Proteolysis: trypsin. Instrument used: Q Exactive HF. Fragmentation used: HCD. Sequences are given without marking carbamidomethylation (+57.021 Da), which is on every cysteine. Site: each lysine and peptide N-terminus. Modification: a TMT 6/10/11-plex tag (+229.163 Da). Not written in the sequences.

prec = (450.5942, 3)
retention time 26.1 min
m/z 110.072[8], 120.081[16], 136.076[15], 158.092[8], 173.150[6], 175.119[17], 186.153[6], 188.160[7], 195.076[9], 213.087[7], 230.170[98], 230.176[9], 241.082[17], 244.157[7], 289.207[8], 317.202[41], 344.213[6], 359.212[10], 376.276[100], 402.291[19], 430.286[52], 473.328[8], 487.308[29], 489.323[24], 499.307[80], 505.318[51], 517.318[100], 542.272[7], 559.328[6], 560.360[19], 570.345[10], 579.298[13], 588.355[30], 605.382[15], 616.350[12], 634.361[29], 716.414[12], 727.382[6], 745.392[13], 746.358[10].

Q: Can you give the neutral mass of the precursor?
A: Mass (neutral) 1348.761 Da, computed as (m/z − 1.00728) × 3.

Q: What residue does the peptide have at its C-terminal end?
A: Lysine (K)

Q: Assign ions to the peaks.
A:
376.276: y(1)
517.318: b(3)
230.170: intact tag
499.307: b(3)-H2O
430.286: b(2)
505.318: y(2)
317.202: b(1)
588.355: b(4)
487.308: y(2)-H2O
634.361: y(3)
489.323: a(3)
560.360: a(4)
402.291: a(2)
745.392: y(4)-NH3
616.350: y(3)-H2O
716.414: b(5)
570.345: b(4)-H2O
289.207: a(1)
244.157: y(2)-H2O 2+

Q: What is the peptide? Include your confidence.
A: SLSAQEEK
Reliability: 99%
Alternatives: none in contention